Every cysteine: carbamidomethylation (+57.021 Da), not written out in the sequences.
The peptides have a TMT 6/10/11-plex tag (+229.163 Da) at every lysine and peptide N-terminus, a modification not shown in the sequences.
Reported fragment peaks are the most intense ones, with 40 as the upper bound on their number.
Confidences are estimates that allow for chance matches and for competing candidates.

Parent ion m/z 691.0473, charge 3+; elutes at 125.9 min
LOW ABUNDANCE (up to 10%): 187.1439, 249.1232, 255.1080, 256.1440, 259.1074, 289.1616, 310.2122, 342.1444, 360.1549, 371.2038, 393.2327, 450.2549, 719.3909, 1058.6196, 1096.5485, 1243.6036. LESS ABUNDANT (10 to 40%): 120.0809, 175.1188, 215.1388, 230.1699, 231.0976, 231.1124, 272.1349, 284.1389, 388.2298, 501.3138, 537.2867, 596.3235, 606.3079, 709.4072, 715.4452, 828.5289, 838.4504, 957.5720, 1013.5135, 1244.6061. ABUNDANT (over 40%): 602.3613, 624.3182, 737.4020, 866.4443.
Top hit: YGSSLEFTELLTLVNR
Confidence in the match: high, 99%
Mass error: +0.0 ppm
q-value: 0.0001
Protein match: Caspase-6 (Casp6, O08738)
Protein's organism: Mus musculus
Precursor neutral mass: 2070.120 Da
Order taken from the database: none
Interpreted peaks: b6 at 866.4443, b4 at 624.3182, b5 at 737.4020, y5 at 602.3613, y6 at 715.4452, y7 at 828.5289, F immonium at 120.0809, y4 at 501.3138, y3 at 388.2298, a5 at 709.4072, int. FT-H2O at 231.1124, whole tag at 230.1699, b4-H2O at 606.3079, y2-NH3 at 272.1349, a6 at 838.4504, y1 at 175.1188, int. LT at 215.1388, b3 at 537.2867, y8 at 957.5720, b7 at 1013.5135, a4 at 596.3235, b9 isotope at 1244.6061, int. TE at 231.0976, y9 at 1058.6196, b8-H2O at 1096.5485, b1 at 393.2327, b9 at 1243.6036, y2 at 289.1616, b5-H2O at 719.3909, int. LT-CO at 187.1439, y3-NH3 at 371.2038, b2 at 450.2549, int. FT at 249.1232

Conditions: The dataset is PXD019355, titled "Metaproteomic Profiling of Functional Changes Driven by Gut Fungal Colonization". The sample was taken from Mus musculus. Sample conditions: material: jejunal tissue. Proteins were subjected to digestion with trypsin. The spectra come from Orbitrap Fusion Lumos, and fragmentation was by HCD.